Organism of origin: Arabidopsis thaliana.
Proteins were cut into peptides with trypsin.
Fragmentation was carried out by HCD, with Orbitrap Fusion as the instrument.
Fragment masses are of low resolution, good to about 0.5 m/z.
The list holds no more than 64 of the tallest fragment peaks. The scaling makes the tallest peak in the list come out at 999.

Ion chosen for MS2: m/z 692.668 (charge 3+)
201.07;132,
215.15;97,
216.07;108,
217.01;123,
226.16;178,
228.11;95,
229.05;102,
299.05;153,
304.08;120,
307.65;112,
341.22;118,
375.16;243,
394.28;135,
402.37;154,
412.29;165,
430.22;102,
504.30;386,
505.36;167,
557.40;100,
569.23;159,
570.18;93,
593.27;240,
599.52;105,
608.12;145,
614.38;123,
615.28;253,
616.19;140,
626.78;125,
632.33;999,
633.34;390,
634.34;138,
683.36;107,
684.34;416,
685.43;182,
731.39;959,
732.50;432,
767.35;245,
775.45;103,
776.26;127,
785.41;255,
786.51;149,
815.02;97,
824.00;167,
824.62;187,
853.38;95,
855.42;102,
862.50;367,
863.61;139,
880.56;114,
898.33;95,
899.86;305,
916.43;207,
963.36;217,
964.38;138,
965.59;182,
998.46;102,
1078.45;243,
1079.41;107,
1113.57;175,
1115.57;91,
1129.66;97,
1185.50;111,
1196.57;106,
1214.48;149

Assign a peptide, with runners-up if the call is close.
GASTLPKDEVDTMVQEAER
Estimated confidence: confident

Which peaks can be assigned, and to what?
632.33 (y5), 731.39 (y6), 732.50 (y6 M+1), 633.34 (y5 M+1), 504.30 (y4), 862.50 (y7), 375.16 (y3), 1078.45 (y9), 963.36 (y8), 1113.57 (b11), 505.36 (y4 M+1), 824.00 (y14++), 412.29 (b5-H2O), 1214.48 (b12), 608.12 (b12++), 863.61 (y7 M+1), 964.38 (y8 M+1), 614.38 (y5-H2O), 304.08 (y2), 880.56 (y15++), 216.07 (b3), 1079.41 (y9 M+1), 775.45 (y13++), 430.22 (b5), 998.46 (b10), 557.40 (b11++)